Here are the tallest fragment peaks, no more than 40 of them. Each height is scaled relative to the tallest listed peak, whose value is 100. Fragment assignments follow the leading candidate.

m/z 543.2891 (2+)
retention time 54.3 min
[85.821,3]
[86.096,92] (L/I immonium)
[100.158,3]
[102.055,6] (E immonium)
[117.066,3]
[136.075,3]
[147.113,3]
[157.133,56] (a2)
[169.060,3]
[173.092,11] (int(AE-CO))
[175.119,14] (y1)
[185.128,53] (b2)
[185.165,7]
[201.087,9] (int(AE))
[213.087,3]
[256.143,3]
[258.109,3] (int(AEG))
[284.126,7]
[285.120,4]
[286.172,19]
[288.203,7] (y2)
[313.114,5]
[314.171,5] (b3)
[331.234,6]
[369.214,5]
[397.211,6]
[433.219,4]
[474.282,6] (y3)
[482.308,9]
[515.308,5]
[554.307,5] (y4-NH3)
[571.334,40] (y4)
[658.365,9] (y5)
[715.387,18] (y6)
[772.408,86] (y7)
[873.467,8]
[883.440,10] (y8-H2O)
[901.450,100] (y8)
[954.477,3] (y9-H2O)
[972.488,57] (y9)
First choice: IAEGGSPWLR (0.99)
Chemical formula: C49H76N14O14
Theoretical neutral mass: 1084.5665 Da
Mass error: -2.7 ppm
Bonds covered: 9 of 9
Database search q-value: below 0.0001
Measured neutral mass: 1084.564 Da
Order not shown by the fragments: none

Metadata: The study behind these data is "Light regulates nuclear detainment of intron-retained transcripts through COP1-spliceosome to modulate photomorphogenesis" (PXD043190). Species sampled: Arabidopsis thaliana. Sample conditions: genotype: DCS2 overexpression (YFP tag); treatment: immunoprecipitation bait DCS2 (YFP tag). Digestion protease: trypsin. MS/MS on Orbitrap Fusion, fragmentation by HCD.